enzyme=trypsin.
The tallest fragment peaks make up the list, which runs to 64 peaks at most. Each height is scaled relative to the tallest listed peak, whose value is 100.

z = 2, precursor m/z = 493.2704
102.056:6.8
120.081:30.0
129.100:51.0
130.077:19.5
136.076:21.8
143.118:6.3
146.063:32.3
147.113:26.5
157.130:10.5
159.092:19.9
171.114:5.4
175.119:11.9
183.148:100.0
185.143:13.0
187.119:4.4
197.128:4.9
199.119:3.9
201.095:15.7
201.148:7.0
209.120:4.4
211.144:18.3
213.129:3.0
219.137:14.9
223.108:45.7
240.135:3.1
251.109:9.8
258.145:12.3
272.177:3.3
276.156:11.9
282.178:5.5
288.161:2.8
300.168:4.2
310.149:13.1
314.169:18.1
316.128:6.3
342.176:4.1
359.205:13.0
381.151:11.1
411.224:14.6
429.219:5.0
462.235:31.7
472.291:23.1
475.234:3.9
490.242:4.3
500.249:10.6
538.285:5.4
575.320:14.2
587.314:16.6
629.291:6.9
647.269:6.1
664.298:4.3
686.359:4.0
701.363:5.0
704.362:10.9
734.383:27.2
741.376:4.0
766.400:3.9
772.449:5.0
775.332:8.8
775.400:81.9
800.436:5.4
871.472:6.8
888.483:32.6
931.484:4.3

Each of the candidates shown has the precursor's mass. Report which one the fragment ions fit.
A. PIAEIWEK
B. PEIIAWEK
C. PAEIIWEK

Selected: A, PIAEIWEK. Matched ions (b and y): 11 for A, 4 for B and 7 for C.

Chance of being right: 99%
Identified fragments:
a(2) 183.148
y(6) 775.400
y(7) 888.483
y(3) 462.235
y(1) 147.113
imm(W) 159.092
b(2) 211.144
internal IAE 314.169
b(4) 411.224
y(4) 575.320
y(2)-H2O 258.145
y(2) 276.156
y(5) 704.362
internal AEIW 500.249
imm(E) 102.056
internal WE 316.128
b(3) 282.178
internal IW 300.168
internal IW-CO 272.177
y(4)^2 288.161